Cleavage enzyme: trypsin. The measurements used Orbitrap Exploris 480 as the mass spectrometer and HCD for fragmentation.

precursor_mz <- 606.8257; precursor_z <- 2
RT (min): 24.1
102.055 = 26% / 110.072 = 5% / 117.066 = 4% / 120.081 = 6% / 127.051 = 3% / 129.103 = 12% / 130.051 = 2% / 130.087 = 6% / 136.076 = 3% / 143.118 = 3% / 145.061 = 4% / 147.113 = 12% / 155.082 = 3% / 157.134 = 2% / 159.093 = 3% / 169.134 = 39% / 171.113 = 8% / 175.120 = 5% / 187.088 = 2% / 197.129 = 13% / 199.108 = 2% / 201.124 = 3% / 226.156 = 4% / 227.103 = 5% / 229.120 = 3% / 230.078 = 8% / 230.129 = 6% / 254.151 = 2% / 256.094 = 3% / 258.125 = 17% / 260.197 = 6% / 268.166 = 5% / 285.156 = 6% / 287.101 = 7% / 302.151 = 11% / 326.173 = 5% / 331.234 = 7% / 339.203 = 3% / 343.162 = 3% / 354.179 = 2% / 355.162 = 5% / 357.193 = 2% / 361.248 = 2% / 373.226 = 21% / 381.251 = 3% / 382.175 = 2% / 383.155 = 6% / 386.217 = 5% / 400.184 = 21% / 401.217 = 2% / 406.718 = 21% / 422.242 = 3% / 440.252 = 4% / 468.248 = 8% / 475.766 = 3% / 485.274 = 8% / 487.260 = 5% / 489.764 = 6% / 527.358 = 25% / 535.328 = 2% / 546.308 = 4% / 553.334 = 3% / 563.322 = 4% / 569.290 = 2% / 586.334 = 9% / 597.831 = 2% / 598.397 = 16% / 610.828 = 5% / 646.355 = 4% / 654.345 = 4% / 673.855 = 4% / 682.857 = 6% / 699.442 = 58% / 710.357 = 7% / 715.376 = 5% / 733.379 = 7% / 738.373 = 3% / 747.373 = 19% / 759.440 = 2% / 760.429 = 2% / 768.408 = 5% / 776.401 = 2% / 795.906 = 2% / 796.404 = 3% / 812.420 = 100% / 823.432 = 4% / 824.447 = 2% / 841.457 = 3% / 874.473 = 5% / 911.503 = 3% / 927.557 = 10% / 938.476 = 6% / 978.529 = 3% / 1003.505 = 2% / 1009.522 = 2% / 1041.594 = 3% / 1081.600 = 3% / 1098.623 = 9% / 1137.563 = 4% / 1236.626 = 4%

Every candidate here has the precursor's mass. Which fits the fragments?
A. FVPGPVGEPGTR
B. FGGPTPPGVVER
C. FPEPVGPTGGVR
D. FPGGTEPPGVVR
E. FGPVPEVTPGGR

E

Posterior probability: 0.99
What each peak is:
102.06	imm E
120.08	imm F
175.12	y1+
187.09	b2-H2O+
254.15	internal GPV
285.16	y6-NH3++
302.15	b3+
326.17	internal VPE
373.23	a4+
386.22	y4+
401.22	b4+
406.72	y8++
487.26	y5+
586.33	y6+
715.38	y7+
812.42	y8+
911.50	y9+